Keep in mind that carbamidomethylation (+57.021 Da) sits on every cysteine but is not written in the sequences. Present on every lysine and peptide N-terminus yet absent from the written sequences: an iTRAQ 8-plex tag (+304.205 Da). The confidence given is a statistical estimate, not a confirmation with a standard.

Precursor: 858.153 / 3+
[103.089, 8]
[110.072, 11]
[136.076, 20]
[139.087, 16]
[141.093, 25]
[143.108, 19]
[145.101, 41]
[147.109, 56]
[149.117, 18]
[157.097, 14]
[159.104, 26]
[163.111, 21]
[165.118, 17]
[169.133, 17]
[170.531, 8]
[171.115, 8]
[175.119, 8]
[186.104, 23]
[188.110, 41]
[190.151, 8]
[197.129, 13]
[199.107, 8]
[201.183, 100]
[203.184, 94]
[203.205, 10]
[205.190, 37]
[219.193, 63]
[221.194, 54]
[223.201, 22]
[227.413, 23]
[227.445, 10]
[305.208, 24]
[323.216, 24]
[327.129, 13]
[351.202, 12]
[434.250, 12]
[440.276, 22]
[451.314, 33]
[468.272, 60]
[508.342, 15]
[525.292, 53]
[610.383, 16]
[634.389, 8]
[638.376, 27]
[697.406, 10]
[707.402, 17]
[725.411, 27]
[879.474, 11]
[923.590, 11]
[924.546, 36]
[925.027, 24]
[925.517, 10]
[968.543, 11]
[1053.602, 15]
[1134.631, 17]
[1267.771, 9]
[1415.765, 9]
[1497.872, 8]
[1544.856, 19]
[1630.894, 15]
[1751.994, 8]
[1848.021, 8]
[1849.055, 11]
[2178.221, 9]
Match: YGLSPGPVTESTRPVYLK
Match probability: 0.99
Mods: only the fixed ones
Calculated monoisotopic mass: 2571.4522 Da
Cleavages seen: 9 of 17
Residues whose order the peaks leave open: P5-G6, P7-V8, T9-E10, S11-R13, P14-L17
Fragment annotation:
468.272: b1
525.292: b2
924.546: y14++
451.314: y1
725.411: b4
638.376: b3
305.208: tag ion
440.276: a1
136.076: immonium Y
707.402: b4-H2O
610.383: a3
351.202: PGPV internal
923.590: y5
879.474: b6
1267.771: y8
1497.872: y10
1848.021: y14
634.389: y8++

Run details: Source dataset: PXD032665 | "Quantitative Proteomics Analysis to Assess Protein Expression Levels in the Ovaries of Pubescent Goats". Sampled organism(s): Capra hircus. Experimental condition: strain: Anhui white goat; material: ovary; itraq mix: prepubertal and pubertal ovaries. Protein digestion was performed with trypsin. Instrument used: Q Exactive HF.